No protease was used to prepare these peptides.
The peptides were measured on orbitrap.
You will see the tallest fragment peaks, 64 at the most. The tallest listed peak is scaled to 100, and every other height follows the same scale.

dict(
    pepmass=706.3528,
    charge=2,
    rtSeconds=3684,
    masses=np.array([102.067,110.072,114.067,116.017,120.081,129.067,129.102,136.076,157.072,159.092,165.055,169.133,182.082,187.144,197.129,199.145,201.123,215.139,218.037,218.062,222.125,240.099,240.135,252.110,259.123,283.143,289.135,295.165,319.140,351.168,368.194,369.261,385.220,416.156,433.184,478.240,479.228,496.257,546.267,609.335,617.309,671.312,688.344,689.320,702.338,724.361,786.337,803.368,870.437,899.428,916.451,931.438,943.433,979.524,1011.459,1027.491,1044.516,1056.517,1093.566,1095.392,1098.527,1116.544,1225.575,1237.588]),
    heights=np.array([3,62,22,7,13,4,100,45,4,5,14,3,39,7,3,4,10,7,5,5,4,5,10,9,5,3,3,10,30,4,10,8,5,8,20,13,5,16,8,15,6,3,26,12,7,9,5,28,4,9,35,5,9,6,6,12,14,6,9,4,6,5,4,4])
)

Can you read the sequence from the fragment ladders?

The neutral mass calculated from the precursor m/z 706.3528 and charge 2+ is 1410.691 Da.

Take water plus a proton (19.018) as the start and read the y series from the C-terminus:
y1 182.082: +163.064 = Y
y2 319.140: +137.058 = H
y3 433.184: +114.044 = N
y4 546.267: +113.083 = L/I
y5 617.309: +71.042 = A
y6 688.344: +71.035 = A
y7 803.368: +115.024 = D
y8 916.451: +113.083 = L/I
y9 1044.516: +128.065 = Q
From the last y ion to the whole peptide (MH+): 367.18 = residues not identified by this step

The b series is read from the N-terminus and starts from a proton (1.007):
b? 240.099: +239.092 = residues not identified by this step
b? 368.194: +128.095 = K
b? 496.257: +128.063 = Q
b? 609.335: +113.078 = L/I
b? 724.361: +115.026 = D
b? 979.524: +255.163 = a gap that could be R + V
b? 1093.566: +114.042 = N
Final b -> MH+ less water: 300.12 = a gap that could be H + Y, or N + W

From these steps alone: [gap 239.092]KQLDAALNHY. Each L may be isoleucine.

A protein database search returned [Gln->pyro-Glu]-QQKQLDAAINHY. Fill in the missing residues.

239.092 Da is [Gln->pyro-Glu]-QQ, whose residues add up to 239.091.
Whole peptide: calculated 1410.689 Da, measured 1410.691.

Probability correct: 99%
Peak labels:
immonium H	110.072
immonium Y	136.076
y1+	182.082
b2+	240.099
internal-NH	252.110
y2+	319.140
b3-NH3+	351.168
b3+	368.194
internal-QKQ	385.220
y3-NH3+	416.156
y3+	433.184
b4-H2O+	478.240
b4-NH3+	479.228
b4+	496.257
y4+	546.267
b5+	609.335
y5+	617.309
y6-NH3+	671.312
y6+	688.344
b6+	724.361
y7-NH3+	786.337
y7+	803.368
y8-NH3+	899.428
y8+	916.451
b9+	979.524
y9-NH3+	1027.491
y9+	1044.516
b10+	1093.566